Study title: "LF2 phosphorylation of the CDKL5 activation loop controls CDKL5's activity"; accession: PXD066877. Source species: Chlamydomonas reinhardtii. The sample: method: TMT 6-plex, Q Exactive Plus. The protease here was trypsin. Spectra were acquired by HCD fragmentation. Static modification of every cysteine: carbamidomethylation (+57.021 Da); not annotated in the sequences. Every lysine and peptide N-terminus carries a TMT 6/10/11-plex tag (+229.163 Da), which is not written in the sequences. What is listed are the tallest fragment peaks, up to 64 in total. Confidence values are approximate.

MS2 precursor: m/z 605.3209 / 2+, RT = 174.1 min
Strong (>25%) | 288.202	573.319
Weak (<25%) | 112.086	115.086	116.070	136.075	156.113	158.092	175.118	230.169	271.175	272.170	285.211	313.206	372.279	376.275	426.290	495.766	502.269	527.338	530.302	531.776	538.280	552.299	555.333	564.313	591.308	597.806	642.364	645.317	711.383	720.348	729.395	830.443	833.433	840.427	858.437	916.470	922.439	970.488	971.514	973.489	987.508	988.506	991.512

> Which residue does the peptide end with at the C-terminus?
R, arginine.

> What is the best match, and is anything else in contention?
M[Oxidation]LESSELR
ID confidence: 0.99

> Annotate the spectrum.
573.319 [p-CH4SO 2+]; 288.202 [y2]; 175.118 [y1]; 858.437 [b6-CH4SO]; 230.169 [cleaved tag]; 158.092 [y1-NH3]; 555.333 [b3-CH4SO]; 591.308 [y5]; 729.395 [b5-CH4SO]; 833.433 [y7]; 271.175 [y2-NH3]; 642.364 [b4-CH4SO]; 720.348 [y6]; 922.439 [b6]; 112.086 [imm(R-NH3)]; 426.290 [b2-CH4SO]

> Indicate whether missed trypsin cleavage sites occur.
No site was missed.

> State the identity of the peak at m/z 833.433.
m/z: 833.433 | Ion: y7 | Description: the last 7 residues (LESSELR), charge 1+